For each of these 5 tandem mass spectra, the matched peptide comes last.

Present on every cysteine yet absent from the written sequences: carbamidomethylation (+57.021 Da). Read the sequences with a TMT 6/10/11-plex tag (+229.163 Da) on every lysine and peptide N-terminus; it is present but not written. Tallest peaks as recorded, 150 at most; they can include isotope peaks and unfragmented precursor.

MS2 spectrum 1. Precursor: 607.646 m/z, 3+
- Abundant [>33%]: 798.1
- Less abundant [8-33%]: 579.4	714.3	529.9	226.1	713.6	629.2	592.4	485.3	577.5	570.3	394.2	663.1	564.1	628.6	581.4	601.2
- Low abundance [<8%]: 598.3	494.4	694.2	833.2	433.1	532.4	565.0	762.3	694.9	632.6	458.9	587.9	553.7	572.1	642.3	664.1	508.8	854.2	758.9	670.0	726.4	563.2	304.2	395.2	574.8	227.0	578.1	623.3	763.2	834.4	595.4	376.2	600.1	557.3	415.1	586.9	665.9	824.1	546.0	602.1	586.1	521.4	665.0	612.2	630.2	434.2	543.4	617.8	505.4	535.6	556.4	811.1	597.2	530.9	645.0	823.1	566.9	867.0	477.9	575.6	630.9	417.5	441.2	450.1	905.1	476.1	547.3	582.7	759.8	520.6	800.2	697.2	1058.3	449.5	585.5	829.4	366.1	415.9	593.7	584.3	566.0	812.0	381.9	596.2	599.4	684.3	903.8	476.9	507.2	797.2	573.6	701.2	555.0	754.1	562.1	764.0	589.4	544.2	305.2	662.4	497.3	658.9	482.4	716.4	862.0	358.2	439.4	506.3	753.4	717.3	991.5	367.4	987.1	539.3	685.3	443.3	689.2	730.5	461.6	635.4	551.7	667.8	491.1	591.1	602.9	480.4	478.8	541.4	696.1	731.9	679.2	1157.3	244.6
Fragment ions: 433.1 [y3], 434.2 [y3+i], 485.3 [b7-18^2], 494.4 [b7^2], 529.9 [b8^2], 564.1 [y4], 570.3 [b9-18^2], 579.4 [b9^2], 629.2 [b10^2], 663.1 [y5], 664.1 [y5+i], 694.2 [b11^2], 758.9 [b12^2], 762.3 [y6], 763.2 [y6+i], 833.2 [y7], 834.4 [y7+i]
Top candidate: DWALNSAAVVMEER via the M+1 peak (0.90)
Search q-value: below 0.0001 | From protein: Centrosomal protein of 170 kDa (Cep170, Q6A065) | Residues: 544-557 | Protein's organism: Mus musculus

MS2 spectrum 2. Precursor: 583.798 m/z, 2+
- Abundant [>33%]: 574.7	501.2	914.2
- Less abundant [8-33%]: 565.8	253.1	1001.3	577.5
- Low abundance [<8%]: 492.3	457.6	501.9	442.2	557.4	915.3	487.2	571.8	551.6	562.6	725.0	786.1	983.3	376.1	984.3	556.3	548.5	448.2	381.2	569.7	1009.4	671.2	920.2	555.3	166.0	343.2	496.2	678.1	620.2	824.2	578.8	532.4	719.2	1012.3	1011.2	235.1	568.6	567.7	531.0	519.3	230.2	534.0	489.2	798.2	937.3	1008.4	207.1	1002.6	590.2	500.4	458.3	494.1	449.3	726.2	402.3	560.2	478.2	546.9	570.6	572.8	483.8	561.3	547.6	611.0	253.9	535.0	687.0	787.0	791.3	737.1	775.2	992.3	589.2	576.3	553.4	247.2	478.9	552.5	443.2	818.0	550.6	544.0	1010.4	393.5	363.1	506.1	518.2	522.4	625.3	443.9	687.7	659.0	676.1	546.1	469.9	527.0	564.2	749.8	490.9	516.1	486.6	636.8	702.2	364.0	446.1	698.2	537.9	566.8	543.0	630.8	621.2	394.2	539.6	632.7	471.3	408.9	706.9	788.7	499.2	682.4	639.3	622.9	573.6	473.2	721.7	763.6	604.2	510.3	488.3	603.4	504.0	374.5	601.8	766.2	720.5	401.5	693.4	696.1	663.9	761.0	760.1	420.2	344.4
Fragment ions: 253.1 [y2], 381.2 [y3], 442.2 [b2], 443.2 [b2+i], 556.3 [b3], 574.7 [prec-18^2], 725.0 [y6], 726.2 [y6+i], 786.1 [b5], 787.0 [b5+i], 914.2 [b6], 915.3 [b6+i], 983.3 [b7-18], 1001.3 [b7]
Top candidate: IVNDDQSF (0.99)
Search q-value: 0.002

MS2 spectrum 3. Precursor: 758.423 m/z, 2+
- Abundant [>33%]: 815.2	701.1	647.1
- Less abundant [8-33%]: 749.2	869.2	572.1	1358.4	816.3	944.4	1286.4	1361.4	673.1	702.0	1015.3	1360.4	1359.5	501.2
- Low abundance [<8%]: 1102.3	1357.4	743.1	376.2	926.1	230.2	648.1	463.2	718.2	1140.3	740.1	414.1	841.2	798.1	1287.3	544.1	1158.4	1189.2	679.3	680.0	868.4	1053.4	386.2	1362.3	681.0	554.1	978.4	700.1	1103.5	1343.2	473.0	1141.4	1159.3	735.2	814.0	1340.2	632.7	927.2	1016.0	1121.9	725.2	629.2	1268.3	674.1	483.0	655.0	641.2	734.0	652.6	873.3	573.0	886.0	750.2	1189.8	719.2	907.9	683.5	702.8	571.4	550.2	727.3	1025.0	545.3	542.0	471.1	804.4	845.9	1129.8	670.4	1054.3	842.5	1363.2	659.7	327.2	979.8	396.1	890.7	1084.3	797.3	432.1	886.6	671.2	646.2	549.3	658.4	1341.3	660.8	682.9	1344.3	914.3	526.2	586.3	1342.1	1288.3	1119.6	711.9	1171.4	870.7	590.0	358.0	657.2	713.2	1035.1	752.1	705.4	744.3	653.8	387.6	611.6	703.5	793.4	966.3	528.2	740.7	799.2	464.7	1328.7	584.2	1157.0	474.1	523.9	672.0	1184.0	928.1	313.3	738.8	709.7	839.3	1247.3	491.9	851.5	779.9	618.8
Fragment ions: 376.2 [y1], 414.1 [b2], 463.2 [y2], 501.2 [b3], 544.1 [a4], 572.1 [b4], 573.0 [b4+i], 647.1 [y4], 648.1 [y4+i], 673.1 [a5], 701.1 [b5], 702.0 [b5+i], 718.2 [y5], 719.2 [y5+i], 749.2 [prec-18^2], 798.1 [b6], 799.2 [b6+i], 815.2 [y6], 816.3 [y6+i], 841.2 [a7], 869.2 [b7], 926.1 [y7-18], 927.2 [y7-18+i], 944.4 [y7], 1015.3 [y8], 1053.4 [b9], 1054.3 [b9+i], 1102.3 [y9], 1103.5 [y9+i], 1140.3 [b10], 1141.4 [b10+i]
Top candidate: PSSAEPAPSSK (0.99)
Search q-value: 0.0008 | From protein: Brain acid soluble protein 1 (Basp1, Q91XV3) | Residues: 171-181 | Protein's organism: Mus musculus

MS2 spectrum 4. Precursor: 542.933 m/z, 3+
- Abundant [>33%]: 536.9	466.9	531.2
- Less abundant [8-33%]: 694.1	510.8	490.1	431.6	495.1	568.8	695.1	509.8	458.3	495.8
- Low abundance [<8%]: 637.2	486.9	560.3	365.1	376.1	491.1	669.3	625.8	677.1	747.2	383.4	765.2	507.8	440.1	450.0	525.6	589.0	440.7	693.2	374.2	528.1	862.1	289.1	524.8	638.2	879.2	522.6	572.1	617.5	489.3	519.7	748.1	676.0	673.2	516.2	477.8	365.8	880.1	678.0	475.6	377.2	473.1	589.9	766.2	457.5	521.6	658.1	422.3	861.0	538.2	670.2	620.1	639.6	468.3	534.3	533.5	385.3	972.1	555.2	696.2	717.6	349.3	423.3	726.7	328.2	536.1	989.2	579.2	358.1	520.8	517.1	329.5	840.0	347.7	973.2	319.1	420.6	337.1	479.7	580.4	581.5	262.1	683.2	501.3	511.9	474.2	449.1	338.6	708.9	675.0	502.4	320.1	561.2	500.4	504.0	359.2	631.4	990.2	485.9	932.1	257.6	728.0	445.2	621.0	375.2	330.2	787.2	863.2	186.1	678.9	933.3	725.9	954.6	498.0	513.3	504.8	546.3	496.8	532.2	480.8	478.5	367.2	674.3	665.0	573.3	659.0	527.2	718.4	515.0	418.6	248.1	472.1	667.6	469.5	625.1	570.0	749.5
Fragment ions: 289.1 [y2], 376.1 [y3], 377.2 [y3+i], 440.1 [y8^2], 466.9 [b8^2], 490.1 [y4], 491.1 [y4+i], 495.1 [b9^2], 536.9 [prec-18^3], 568.8 [b10^2], 572.1 [b4-17], 573.3 [b4-17+i], 589.0 [b4], 589.9 [b4+i], 637.2 [y5], 638.2 [y5+i], 669.3 [b12^2], 677.1 [y6-17], 678.0 [y6-17+i], 694.1 [y6], 695.1 [y6+i], 765.2 [y7], 766.2 [y7+i], 879.2 [y8], 880.1 [y8+i]
Top candidate: QSSGSANAGFNSNR via the M+1 peak (0.99)
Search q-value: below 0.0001 | From protein: ATP-dependent RNA helicase DDX3Y (Ddx3y, Q62095) | Residues: 602-615 | Protein's organism: Mus musculus

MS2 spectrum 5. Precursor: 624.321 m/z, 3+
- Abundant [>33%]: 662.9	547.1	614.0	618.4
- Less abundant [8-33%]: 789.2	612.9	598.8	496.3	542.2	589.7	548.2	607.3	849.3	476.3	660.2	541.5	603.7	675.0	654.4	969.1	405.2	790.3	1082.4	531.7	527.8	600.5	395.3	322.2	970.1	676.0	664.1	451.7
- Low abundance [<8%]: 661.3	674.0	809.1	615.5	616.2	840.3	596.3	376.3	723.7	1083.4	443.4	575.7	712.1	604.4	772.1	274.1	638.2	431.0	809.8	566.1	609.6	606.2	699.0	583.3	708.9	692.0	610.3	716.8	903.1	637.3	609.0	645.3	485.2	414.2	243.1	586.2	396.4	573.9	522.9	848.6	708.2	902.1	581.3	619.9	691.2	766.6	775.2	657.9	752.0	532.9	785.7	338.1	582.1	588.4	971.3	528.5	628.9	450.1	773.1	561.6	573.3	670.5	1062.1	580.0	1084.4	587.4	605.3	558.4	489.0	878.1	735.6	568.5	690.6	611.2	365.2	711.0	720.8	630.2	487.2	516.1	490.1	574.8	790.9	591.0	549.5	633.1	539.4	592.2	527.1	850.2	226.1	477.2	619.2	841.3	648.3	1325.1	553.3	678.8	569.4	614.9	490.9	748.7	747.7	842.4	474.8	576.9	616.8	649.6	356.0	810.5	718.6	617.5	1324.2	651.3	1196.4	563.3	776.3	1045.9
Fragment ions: 322.2 [y2], 395.3 [y6^2], 405.2 [b4^2], 450.1 [y3], 451.7 [y7^2], 531.7 [y8^2], 542.2 [b6^2], 547.1 [y4], 548.2 [y4+i], 589.7 [b7-18^2], 598.8 [b7^2], 618.4 [prec-18^3], 662.9 [b8^2], 708.2 [b3], 789.2 [y6], 790.3 [y6+i], 849.3 [b11^2], 1082.4 [b6], 1083.4 [b6+i], 1196.4 [b7]
Top candidate: W(+31.99)FLTCINQPQFR (0.85) / something unlisted (0.15)
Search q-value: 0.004 | From protein: Elongation factor 1-gamma (Eef1g, Q9D8N0) | Residues: 190-201 | Protein's organism: Mus musculus

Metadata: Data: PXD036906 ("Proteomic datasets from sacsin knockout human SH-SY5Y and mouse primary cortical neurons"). Source organism: Mus musculus. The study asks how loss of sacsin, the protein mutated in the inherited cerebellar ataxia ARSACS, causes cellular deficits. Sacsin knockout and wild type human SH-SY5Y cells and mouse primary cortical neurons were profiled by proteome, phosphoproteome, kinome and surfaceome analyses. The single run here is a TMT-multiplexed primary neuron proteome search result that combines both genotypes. The peptides result from digestion with trypsin. Fragmentation type: CID. Fragments were measured at unit resolution, so match them within 0.5 m/z.